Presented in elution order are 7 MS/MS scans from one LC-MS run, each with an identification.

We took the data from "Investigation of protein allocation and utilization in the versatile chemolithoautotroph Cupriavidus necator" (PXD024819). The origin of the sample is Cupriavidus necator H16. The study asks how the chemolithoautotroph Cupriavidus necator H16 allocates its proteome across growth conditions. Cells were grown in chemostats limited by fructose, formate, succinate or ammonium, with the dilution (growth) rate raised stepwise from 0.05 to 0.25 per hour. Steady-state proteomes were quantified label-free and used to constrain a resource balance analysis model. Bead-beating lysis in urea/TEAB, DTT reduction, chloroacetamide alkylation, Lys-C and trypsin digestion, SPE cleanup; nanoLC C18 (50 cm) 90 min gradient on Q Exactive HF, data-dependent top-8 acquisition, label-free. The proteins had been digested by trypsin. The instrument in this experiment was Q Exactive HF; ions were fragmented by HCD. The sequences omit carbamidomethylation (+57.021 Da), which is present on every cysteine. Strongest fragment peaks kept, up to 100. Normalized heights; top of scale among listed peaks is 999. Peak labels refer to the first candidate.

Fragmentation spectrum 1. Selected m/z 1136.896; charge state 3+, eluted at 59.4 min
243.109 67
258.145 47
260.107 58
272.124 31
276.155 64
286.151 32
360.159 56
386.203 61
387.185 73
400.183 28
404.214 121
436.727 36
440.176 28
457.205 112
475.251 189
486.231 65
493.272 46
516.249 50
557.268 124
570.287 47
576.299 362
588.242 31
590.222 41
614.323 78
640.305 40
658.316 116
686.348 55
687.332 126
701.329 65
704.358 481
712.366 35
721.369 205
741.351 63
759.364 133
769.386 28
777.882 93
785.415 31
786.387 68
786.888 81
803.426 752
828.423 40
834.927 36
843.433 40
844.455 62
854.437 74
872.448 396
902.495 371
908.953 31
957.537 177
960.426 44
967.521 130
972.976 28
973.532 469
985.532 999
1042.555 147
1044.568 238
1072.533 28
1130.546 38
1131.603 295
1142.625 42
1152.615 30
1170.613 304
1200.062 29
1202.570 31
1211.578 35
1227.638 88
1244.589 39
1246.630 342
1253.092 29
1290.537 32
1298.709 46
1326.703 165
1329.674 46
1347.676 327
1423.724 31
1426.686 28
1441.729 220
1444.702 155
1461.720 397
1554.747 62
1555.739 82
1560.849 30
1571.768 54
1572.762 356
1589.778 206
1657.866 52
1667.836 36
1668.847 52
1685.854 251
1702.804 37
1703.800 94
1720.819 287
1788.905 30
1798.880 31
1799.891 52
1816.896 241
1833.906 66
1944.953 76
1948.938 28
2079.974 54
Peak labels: y2 +EK at 276.155, y3 +Q at 404.214, y4 +A at 475.251, y5 +T at 576.299, y6 +Q at 704.358, y7 +V at 803.426, y8 +V at 902.495, y9 +A at 973.532, y10 +A at 1044.568, y11 +S at 1131.603, y12 +D at 1246.630, y13 +T at 1347.676, y14 +N at 1461.720, y15 +Q at 1589.778, y16 +M at 1720.819, y17 +L at 1833.906, y19 +DM at 2079.974, b2 +ER at 286.151, b4 +EA at 486.231, b5 +A at 557.268, b6 +T at 658.316, b7 +T at 759.364, b8 +L at 872.448, b8^2 at 436.727, b9 +I at 985.532, b9^2 at 493.272, b10 +G at 1042.555, b11 +Q at 1170.613, b12 +G at 1227.638, b12^2 at 614.323, b13 +V at 1326.703, b14 +D at 1441.729, b14^2 at 721.369, b15 +M at 1572.762, b15^2 at 786.888, b16 +L at 1685.854, b16^2 at 843.433, b17 +M at 1816.896, b17^2 at 908.953, b18 +Q at 1944.953, b18^2 at 972.976, y2-H2O at 258.145, y3-H2O at 386.203, y3-NH3 at 387.185, y6-H2O at 686.348, y6-NH3 at 687.332, y7-H2O at 785.415, y13-H2O at 1329.674, y14-NH3 at 1444.702, y15-H2O at 1571.768, y16-H2O at 1702.804, y16-NH3 at 1703.800, y23-NH3^2 at 1202.570, b6-H2O at 640.305, b7-H2O at 741.351, b8-H2O at 854.437, b9-H2O at 967.521, b14-H2O at 1423.724, b14-H2O^2 at 712.366, b15-H2O at 1554.747, b15-NH3 at 1555.739, b15-H2O^2 at 777.882, b16-H2O at 1667.836, b17-H2O at 1798.880, a8 at 844.455, a9 at 957.537, a11 at 1142.625, a13 at 1298.709, a16 at 1657.866, a17 at 1788.905, QN internal at 243.109, MQ internal at 260.107, EAA internal at 272.124, DML internal at 360.159, QGVD internal at 400.183, b16-H2O M+1 at 1668.847, b17-H2O M+1 at 1799.891
ID: EREAATTLIGQGVDMLMQNTDSAAVVQTAQEK isolated at M+3
Confidence: secure
Not ruled out: none
Modifications: none; Backbone bonds with an ion: 28 of 31; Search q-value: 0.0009; Taxon: Cupriavidus necator; Neutral mass: 3407.666 Da (M+3 peak); Order not shown by the fragments: E1-R2, E3-A4, E31-K32

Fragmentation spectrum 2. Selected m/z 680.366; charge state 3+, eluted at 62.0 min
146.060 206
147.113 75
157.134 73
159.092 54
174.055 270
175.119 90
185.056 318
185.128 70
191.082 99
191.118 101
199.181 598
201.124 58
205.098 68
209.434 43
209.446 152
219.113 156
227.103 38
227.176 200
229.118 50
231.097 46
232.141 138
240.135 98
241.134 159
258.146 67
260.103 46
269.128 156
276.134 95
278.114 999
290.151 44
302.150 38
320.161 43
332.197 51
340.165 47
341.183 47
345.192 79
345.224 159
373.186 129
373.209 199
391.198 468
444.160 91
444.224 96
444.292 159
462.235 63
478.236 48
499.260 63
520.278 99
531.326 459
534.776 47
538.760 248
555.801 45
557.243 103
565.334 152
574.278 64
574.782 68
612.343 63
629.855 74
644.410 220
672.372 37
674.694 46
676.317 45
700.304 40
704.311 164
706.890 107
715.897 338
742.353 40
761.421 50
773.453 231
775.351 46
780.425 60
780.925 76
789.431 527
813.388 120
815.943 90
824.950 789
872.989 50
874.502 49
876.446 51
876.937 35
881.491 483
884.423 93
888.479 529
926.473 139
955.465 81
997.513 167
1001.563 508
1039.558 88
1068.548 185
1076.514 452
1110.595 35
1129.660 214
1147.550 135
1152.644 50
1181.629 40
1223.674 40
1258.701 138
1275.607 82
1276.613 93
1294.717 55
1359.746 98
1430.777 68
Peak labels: y1 +R at 175.119, y2 +G at 232.141, y3 +L at 345.224, y4 +V at 444.292, y5 +S at 531.326, y6 +L at 644.410, y7 +E at 773.453, y8 +D at 888.479, y9 +L at 1001.563, y10 +K at 1129.660, y10^2 at 565.334, y11 +E at 1258.701, y11^2 at 629.855, y12 +T at 1359.746, y13 +A at 1430.777, y13^2 at 715.897, y14^2 +F at 789.431, y15^2 +A at 824.950, y16^2 +L at 881.491, b2 +SW[Trp->Kynurenin] at 278.114, b3 +L at 391.198, b4 +A at 462.235, y13-H2O^2 at 706.890, y14-H2O^2 at 780.425, y14-NH3^2 at 780.925, y15-H2O^2 at 815.943, b2-H2O at 260.103, b3-H2O at 373.186, b4-H2O at 444.224, parent-NH3^3 at 674.694, LA-CO internal at 157.134, LA internal at 185.128, AF-CO internal at 191.118, LS internal at 201.124, AF internal at 219.113, LD internal at 229.118, TE internal at 231.097, EK-H2O internal at 240.135, EK internal at 258.146, AFA internal at 290.151, FAT-H2O internal at 302.150, FAT internal at 320.161, LAF internal at 332.197, imm. W at 159.092
ID: SW[Trp->Kynurenin]LAFATEKLDELSVLGR
Confidence: probable
Not ruled out: none
Modifications: oxidation to kynurenine on W2; Backbone bonds with an ion: 16 of 17; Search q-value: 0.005; Taxon: Cupriavidus necator; Neutral mass: 2038.076 Da; Order not shown by the fragments: S1-W2

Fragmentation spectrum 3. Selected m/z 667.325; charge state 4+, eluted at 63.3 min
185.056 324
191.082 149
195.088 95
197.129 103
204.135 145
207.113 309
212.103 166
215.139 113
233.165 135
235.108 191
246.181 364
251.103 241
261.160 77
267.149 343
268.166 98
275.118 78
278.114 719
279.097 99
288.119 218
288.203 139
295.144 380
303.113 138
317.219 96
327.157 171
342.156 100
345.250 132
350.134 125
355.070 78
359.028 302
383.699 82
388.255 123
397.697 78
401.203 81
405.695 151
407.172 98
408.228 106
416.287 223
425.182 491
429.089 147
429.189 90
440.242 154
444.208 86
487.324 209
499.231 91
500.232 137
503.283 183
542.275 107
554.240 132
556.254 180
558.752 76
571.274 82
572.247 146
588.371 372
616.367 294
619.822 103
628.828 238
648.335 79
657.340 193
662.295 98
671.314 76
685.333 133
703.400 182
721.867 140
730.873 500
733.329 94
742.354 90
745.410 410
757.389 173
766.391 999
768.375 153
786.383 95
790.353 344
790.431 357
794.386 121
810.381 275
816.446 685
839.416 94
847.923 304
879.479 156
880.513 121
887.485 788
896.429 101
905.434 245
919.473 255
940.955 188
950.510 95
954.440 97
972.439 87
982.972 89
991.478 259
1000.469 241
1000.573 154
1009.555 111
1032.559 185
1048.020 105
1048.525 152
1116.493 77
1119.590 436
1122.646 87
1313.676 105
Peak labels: y2 +VK at 246.181, y3 +V at 345.250, y4 +A at 416.287, y5 +A at 487.324, y6 +T at 588.371, y7 +D at 703.400, y8 +S at 790.431, y9 +E at 919.473, y10 +L at 1032.559, y11 +S at 1119.590, y12^2 +H at 628.828, y13 +G at 1313.676, y13^2 at 657.340, y14^2 +F at 730.873, y15^2 +A at 766.391, y16^2 +Y at 847.923, y17^2 +D at 905.434, y18^2 +A at 940.955, y19^2 +T at 991.478, y20^2 +L at 1048.020, b2 +SW[Trp->Kynurenin] at 278.114, b3 +F at 425.182, b4 +F at 572.247, b5 +L at 685.333, b6 +T at 786.383, b8 +AD at 972.439, y12-H2O^2 at 619.822, y13-H2O^2 at 648.335, y14-H2O^2 at 721.867, y15-H2O^2 at 757.389, y17-H2O^2 at 896.429, y19-NH3^2 at 982.972, b3-H2O at 407.172, b4-H2O at 554.240, b6-H2O at 768.375, b7-H2O at 839.416, b8-H2O at 954.440, GH internal at 195.088, LT-H2O internal at 197.129, YA-CO internal at 207.113, LT internal at 215.139, FL-CO internal at 233.165, YA internal at 235.108, DY-CO internal at 251.103, FL internal at 261.160, FF-CO internal at 267.149, DY internal at 279.097, TAD internal at 288.119, FF internal at 295.144, FGH internal at 342.156, ADY internal at 350.134, LTAD internal at 401.203, FFL internal at 408.228, FGHS internal at 429.189, y20^2 M+1 at 1048.525
ID: SW[Trp->Kynurenin]FFLTADYAFGHSLESDTAAVVK
Confidence: probable
Not ruled out: none
Modifications: oxidation to kynurenine on W2; Backbone bonds with an ion: 21 of 23; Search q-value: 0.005; Taxon: Cupriavidus necator; Neutral mass: 2665.271 Da; Order not shown by the fragments: S1-W2, V23-K24

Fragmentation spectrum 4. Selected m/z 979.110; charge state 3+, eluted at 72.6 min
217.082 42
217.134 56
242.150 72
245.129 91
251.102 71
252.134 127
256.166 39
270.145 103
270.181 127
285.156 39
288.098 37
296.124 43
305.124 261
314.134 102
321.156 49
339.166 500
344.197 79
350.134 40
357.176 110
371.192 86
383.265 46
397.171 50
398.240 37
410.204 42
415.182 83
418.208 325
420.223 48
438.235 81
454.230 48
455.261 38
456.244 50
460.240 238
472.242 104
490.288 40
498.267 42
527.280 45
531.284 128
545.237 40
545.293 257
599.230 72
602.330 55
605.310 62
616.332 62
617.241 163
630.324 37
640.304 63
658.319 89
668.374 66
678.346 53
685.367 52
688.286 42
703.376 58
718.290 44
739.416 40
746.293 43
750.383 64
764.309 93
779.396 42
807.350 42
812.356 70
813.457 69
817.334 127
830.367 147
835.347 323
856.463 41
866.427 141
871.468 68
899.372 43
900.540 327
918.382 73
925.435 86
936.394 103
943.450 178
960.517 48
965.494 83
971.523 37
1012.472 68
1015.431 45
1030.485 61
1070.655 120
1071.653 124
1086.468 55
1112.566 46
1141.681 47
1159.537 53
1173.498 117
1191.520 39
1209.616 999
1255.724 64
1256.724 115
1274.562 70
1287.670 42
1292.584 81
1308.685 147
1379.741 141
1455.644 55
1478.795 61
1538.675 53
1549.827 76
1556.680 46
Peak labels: y6 at 545.293, y7 +A at 616.332, b3 +AAL at 256.166, b4 +D at 371.192, b5 +T at 472.242, b6 +W at 658.319, b8 +GD at 830.367, b9 +I at 943.450, b10 +S at 1030.485, b12 +FN[Deamidated] at 1292.584, b13 +Y at 1455.644, b14 +T at 1556.680, y6-H2O at 527.280, b5-H2O at 454.230, b6-H2O at 640.304, b8-H2O at 812.356, b9-H2O at 925.435, b10-H2O at 1012.472, b11-H2O at 1159.537, b12-H2O at 1274.562, b14-H2O at 1538.675, a6 at 630.324
ID: AALDTWGDISFN[Deamidated]YTPTDTSDFAPTASVA
Confidence: probable
Not ruled out: none
Modifications: deamidation on N12; Backbone bonds with an ion: 12 of 27; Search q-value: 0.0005; Neutral mass: 2934.308 Da; Order not shown by the fragments: A1-L3, G7-D8, F11-N12, P15-F21, P23-A28

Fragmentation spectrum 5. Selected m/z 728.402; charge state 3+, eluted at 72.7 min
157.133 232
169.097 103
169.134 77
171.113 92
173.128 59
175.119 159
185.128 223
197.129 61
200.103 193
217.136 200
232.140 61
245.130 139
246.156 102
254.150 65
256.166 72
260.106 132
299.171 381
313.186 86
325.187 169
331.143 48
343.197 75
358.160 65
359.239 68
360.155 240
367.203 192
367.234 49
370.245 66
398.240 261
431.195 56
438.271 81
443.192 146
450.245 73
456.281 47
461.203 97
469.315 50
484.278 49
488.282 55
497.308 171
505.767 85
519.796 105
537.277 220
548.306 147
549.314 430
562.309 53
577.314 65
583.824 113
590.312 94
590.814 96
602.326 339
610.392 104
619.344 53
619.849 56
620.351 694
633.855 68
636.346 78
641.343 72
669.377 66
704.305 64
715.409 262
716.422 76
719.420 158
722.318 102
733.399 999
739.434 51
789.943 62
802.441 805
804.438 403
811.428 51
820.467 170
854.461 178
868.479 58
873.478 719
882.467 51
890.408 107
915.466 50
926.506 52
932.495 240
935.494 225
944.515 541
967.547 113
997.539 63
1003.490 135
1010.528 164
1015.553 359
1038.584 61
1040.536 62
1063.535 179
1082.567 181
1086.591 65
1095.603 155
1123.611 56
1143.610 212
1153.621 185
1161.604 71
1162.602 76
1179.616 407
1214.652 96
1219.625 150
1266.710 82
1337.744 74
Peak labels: y1 +R at 175.119, y2 +A at 246.156, y3 +L at 359.239, y4 +E at 488.282, y5 +N at 602.326, y6 +I at 715.409, y7 +S at 802.441, y8 +A at 873.478, y9 +A at 944.515, y10 +A at 1015.553, y11 +A at 1086.591, y12 +G at 1143.610, y13 +A at 1214.652, b2 +VA at 171.113, b3 +Q at 299.171, b4 +V at 398.240, b5 +V at 497.308, b6 +L at 610.392, b7 +E at 739.434, b8 +D at 854.461, b9 +L at 967.547, b10 +A at 1038.584, b11 +G at 1095.603, y9-H2O at 926.506, y10-H2O at 997.539, a4 at 370.245, a5 at 469.315, AGA internal at 200.103, LAGA internal at 313.186, AASI internal at 343.197, LED internal at 358.160
ID: VAQVVLEDLAGAAAASINELAR isolated at M+2
Confidence: secure
Not ruled out: none
Modifications: none; Backbone bonds with an ion: 20 of 21; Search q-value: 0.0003; Taxon: Cupriavidus necator; Neutral mass: 2182.184 Da (M+2 peak); Order not shown by the fragments: V1-A2

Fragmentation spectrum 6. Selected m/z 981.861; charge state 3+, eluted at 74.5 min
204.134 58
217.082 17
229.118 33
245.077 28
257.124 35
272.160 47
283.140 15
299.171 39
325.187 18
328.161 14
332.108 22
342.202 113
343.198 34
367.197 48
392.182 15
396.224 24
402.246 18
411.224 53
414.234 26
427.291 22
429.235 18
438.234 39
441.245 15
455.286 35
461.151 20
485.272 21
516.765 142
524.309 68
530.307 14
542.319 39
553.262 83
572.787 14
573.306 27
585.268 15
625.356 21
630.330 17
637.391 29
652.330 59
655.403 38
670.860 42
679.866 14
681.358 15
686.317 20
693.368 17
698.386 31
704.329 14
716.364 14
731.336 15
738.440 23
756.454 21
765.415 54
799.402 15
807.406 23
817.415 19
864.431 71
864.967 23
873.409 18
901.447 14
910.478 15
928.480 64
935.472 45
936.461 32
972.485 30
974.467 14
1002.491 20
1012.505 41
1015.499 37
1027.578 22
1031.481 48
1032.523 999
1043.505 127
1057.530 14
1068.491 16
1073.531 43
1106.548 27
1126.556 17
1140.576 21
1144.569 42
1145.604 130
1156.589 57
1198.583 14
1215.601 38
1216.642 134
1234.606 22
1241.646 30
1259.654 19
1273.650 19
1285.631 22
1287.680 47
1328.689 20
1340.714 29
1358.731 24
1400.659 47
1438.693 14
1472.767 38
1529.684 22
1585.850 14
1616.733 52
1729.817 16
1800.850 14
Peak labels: y3 +QVR at 402.246, y4 +Q at 530.307, y5 +Y at 693.368, y6 +N at 807.406, y7 +G at 864.431, y8 +A at 935.472, y9 +P at 1032.523, y9^2 at 516.765, y10 +L at 1145.604, y10^2 at 573.306, y11 +A at 1216.642, y12 +A at 1287.680, y14 +GQ at 1472.767, y15 +L at 1585.850, b2 +ID at 229.118, b3 +L at 342.202, b4 +L at 455.286, b5 +S at 542.319, b6 +L at 655.403, b7 +T at 756.454, b10 +N[Deamidated]GV at 1027.578, b12 +MT at 1259.654, b13 +V at 1358.731, y9-NH3 at 1015.499, b5-H2O at 524.309, b6-H2O at 637.391, b7-H2O at 738.440, b12-H2O at 1241.646, b13-H2O at 1340.714, a4 at 427.291, TN[Deamidated] internal at 217.082, QQ internal at 257.124, LGQ internal at 299.171, GQAA internal at 328.161, DLLS internal at 429.235
ID: IDLLSLTN[Deamidated]GVMTVLGQAALPAGNYQQVR
Confidence: probable
Not ruled out: none
Modifications: deamidation on N8; Backbone bonds with an ion: 20 of 27; Neutral mass: 2942.561 Da; Order not shown by the fragments: I1-D2, N8-V10, M11-T12, G15-Q16, Q26-R28

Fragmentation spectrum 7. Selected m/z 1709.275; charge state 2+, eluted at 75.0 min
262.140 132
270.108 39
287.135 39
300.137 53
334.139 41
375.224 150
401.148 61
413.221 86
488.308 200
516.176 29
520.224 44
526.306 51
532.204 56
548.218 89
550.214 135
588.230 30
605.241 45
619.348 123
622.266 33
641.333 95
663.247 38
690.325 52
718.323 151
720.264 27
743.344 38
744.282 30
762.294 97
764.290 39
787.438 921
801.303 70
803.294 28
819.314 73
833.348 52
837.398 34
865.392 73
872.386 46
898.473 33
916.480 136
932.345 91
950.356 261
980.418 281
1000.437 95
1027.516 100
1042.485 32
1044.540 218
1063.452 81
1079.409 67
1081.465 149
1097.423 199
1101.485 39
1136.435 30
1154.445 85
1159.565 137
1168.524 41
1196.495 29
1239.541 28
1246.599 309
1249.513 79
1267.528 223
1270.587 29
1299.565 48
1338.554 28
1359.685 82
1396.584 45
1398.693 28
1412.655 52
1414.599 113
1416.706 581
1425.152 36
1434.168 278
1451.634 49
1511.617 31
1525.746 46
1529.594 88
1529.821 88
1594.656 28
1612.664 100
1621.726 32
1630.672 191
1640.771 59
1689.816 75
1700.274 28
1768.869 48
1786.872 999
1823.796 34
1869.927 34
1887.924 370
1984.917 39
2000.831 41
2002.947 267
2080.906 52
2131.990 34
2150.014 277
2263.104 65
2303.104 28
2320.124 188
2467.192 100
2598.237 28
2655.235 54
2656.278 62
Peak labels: y2 +DK at 262.140, y3 +I at 375.224, y4 +L at 488.308, y5 +M at 619.348, y7 +PA at 787.438, y8 +E at 916.480, y9 +Q at 1044.540, y10 +D at 1159.565, y11 +S at 1246.599, y12 +L at 1359.685, y13 +G at 1416.706, y15 +CI at 1689.816, y16 +P at 1786.872, y17 +T at 1887.924, y18 +D at 2002.947, y19 +F at 2150.014, y20 +L at 2263.104, y21 +G at 2320.124, y22 +F at 2467.192, y23 +M at 2598.237, y24 +G at 2655.235, y26^2 +PN[Deamidated] at 1434.168, b3 +FGE at 334.139, b5 +TD at 550.214, b7 +PN[Deamidated] at 762.294, b8 +G at 819.314, b9 +M at 950.356, b10 +F at 1097.423, b11 +G at 1154.445, b12 +L at 1267.528, b13 +F at 1414.599, b15 +DT at 1630.672, b18 +PCI at 2000.831, y8-H2O at 898.473, y9-NH3 at 1027.516, y13-H2O at 1398.693, y16-H2O at 1768.869, y19-H2O at 2131.990, y21-NH3 at 2303.104, y26-H2O^2 at 1425.152, b5-H2O at 532.204, b7-H2O at 744.282, b8-H2O at 801.303, b9-H2O at 932.345, b10-H2O at 1079.409, b11-H2O at 1136.435, b12-H2O at 1249.513, b13-H2O at 1396.584, b14-H2O at 1511.617, b15-H2O at 1612.664, a12 at 1239.541, PN[Deamidated]G internal at 270.108, PAM internal at 300.137, PN[Deamidated]GM internal at 401.148, PAML internal at 413.221, PAMLI internal at 526.306, PN[Deamidated]GMF internal at 548.218, PN[Deamidated]GMFG internal at 605.241, PAMLID internal at 641.333
ID: FGETDPN[Deamidated]GMFGLFDTPCIGLSDQEPAMLIDK isolated at M+1
Confidence: probable
Not ruled out: none
Modifications: deamidation on N7; Backbone bonds with an ion: 23 of 30; Taxon: Cupriavidus necator; Neutral mass: 3416.535 Da (M+1 peak); Order not shown by the fragments: F1-E3, T4-D5, P6-N7, C17-I18, P25-A26, D30-K31